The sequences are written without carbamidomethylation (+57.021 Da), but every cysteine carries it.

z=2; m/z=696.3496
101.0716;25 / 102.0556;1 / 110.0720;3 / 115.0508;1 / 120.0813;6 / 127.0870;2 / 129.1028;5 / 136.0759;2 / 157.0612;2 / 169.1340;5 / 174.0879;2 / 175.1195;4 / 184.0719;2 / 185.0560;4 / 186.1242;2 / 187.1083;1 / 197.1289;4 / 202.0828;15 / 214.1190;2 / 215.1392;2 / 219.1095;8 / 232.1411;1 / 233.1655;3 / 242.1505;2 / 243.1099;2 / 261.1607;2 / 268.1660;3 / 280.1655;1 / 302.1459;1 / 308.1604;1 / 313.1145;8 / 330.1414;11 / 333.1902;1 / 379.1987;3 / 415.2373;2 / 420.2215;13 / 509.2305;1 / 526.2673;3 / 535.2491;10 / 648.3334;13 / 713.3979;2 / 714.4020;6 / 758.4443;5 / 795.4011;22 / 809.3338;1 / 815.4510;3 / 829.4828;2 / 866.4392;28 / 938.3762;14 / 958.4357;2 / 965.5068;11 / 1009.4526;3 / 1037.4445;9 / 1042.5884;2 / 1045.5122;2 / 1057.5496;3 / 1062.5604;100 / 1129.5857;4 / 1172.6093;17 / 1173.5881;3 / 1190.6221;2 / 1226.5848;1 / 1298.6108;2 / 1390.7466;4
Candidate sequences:
* SNQPVAFIDSTGR [0.99]
Precursor error: +0.4 ppm; Explained intensity: 75%; Bonds covered: 11 of 12; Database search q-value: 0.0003; Neutral mass: 1390.685 Da
Peaks accounted for: Imm-Q = 101.0716; Imm-F = 120.0813; int. PV-CO = 169.1340; a2 = 174.0879; y1 = 175.1195; b2-H2O = 184.0719; b2-NH3 = 185.0560; int. PV = 197.1289; b2 = 202.0828; y2 = 232.1411; int. FI-CO = 233.1655; int. NQ = 243.1099; int. FI = 261.1607; int. PVA = 268.1660; a3 = 302.1459; b3-NH3 = 313.1145; b3 = 330.1414; y3 = 333.1902; int. PVAF = 415.2373; y4 = 420.2215; b5 = 526.2673; y5 = 535.2491; y6 = 648.3334; y7 = 795.4011; y8 = 866.4392; y9 = 965.5068; y10 = 1062.5604; y11-H2O = 1172.6093; y11-NH3 = 1173.5881; y11 = 1190.6221

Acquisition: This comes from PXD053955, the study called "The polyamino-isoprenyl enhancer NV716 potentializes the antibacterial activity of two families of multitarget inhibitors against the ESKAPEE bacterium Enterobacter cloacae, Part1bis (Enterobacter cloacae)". organism=Enterobacter cloacae. Recorded for this sample: strain: ATCC 23355; material: cell lysate; extract: streptavidin enrichment of click-labelled proteins. Proteins were proteolysed with trypsin. Instrument of acquisition: Q Exactive Plus. These are deconvoluted peaks, so an ion of higher charge, the precursor included, can appear at its 1+ m/z.